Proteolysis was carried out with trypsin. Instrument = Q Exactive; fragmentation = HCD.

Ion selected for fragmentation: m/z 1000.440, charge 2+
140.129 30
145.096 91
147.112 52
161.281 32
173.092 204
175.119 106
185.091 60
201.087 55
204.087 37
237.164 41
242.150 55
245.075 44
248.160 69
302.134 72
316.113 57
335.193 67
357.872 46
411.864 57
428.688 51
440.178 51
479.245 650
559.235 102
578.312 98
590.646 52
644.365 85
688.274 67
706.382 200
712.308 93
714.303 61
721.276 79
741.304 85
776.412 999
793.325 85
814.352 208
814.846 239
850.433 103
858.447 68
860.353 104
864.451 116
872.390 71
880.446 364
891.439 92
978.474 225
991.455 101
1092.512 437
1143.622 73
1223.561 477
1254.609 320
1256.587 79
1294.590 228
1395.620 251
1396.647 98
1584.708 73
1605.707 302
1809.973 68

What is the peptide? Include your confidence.
TAEDSTTAMNSDPTVGSSTK
Posterior probability: 99%

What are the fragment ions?
a2 145.096, y1 147.112, b2 173.092, AE internal 201.087, ED internal 245.075, y2 248.160, b3 302.134, AED internal 316.113, y3 335.193, y5 479.245, y6 578.312, b7-H2O 688.274, y8 776.412, y9 891.439, y10 978.474, y11 1092.512, y12 1223.561, y13 1294.590

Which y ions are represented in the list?
y1, y2, y3, y5, y6, y8, y9, y10, y11, y12 and y13.

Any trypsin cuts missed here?
There are none.